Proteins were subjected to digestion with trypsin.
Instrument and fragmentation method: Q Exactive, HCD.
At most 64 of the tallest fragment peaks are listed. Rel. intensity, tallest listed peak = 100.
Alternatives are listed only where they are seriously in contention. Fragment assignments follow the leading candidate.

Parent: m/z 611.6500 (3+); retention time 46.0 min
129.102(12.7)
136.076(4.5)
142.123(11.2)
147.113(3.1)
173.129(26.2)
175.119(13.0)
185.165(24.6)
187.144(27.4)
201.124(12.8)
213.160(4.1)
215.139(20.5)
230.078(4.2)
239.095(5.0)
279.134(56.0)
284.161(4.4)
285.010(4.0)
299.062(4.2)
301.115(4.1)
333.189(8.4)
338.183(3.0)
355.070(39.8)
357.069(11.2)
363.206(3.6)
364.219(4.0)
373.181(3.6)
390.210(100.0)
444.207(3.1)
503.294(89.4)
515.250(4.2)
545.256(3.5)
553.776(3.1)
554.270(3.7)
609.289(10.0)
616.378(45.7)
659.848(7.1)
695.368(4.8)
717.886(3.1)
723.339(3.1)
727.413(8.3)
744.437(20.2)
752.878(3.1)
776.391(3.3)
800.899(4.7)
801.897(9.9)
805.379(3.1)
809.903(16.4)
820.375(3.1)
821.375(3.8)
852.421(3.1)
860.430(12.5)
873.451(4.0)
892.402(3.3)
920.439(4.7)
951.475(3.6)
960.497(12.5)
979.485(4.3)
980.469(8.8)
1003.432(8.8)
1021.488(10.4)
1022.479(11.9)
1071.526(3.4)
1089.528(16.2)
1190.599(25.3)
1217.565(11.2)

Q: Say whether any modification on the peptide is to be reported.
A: Nope.

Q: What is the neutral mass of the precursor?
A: That works out to 1831.928 Da: (m/z − 1.00728) × 3.

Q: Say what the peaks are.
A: {"y1 +R": 175.119, "y3 +SA": 333.189, "y4 +G": 390.210, "y5 +L": 503.294, "y6 +L": 616.378, "y7 +Q": 744.437, "y11": 1190.599, "y12 2+ +K": 659.848, "y13 2+ +A": 695.368, "y14 2+ +D": 752.878, "y15 2+ +N": 809.903, "y16 2+ +T": 860.430, "b2 +LT": 215.139, "b4 +ND": 444.207, "b5 +A": 515.250, "b10 2+": 545.256, "b11 +Q": 1217.565, "b11 2+": 609.289, "y4-NH3": 373.181, "y7-NH3": 727.413, "y15-H2O 2+": 800.899, "a2": 187.144, "int(ND)": 230.078, "int(NDA)": 301.115}

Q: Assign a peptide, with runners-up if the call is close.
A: LTNDAKTESEQLLGSAR
How sure: high

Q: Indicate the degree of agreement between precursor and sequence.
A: The calculated m/z equals 611.6498; accordingly, the error equals +0.3 ppm.

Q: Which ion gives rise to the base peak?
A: m/z 390.210 = y4; the last 4 residues (GSAR), charge 1+.

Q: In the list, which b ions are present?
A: b2, b4, b5, b10 and b11.